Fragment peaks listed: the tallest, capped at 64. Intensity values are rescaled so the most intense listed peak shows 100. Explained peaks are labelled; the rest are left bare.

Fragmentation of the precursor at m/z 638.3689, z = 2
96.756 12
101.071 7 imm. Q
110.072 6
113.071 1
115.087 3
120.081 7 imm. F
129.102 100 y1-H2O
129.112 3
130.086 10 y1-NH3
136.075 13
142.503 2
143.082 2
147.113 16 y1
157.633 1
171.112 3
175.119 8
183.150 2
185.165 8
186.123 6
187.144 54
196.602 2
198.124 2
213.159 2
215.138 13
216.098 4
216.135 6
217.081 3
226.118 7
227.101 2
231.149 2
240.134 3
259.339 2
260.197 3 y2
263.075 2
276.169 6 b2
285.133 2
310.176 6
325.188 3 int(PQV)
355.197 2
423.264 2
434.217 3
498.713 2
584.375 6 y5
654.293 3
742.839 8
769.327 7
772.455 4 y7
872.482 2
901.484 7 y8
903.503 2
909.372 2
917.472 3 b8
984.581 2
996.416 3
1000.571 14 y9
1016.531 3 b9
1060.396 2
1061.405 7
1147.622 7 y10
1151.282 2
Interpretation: KFVESTPQVIK, very strong, 99%
Mods: none
Theoretical neutral mass: 1274.7234 Da
Error: -0.1 ppm
Explained intensity: 46%
Bond coverage: 8 of 10
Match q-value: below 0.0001
From protein: 39S ribosomal protein L12, mitochondrial (TRIADDRAFT_20666, B3RMP0)
Residues: 111-121
Observed mass: 1274.723 Da
Order not fixed by the main ion series: S5-T6, P7-Q8

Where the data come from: The sample was prepared from Trichoplax sp. H2. Sample conditions: material: whole animals. Proteins were cut into peptides with trypsin. Mass spectrometer Q Exactive, fragmentation HCD.